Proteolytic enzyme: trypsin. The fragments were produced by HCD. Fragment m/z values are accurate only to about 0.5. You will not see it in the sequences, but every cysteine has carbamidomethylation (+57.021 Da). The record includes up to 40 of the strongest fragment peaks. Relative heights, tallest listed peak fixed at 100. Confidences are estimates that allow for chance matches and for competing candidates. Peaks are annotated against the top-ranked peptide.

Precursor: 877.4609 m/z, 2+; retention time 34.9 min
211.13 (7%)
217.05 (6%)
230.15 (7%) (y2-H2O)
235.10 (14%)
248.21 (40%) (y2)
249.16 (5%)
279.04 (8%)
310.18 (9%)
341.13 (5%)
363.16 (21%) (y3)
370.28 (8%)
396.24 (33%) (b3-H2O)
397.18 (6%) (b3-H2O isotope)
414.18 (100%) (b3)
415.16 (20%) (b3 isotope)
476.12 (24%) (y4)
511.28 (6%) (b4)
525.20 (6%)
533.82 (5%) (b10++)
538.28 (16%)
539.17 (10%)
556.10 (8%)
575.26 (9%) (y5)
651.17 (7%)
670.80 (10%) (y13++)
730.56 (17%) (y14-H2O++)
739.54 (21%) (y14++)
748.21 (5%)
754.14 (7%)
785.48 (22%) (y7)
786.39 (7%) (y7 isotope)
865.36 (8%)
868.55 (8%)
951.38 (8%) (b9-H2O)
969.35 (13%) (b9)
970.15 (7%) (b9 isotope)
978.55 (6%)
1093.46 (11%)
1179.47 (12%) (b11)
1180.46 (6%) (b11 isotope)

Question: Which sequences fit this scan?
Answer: YLHPENGGTPLVIDTK (secure, 99%)

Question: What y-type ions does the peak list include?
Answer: y2, y3, y4, y5, y7, y13 and y14.

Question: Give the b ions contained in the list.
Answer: b3, b4, b9, b10 and b11.

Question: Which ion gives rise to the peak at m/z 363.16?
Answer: Ion: y3. m/z: 363.16. Corresponds to the last 3 residues (DTK), charge 1+.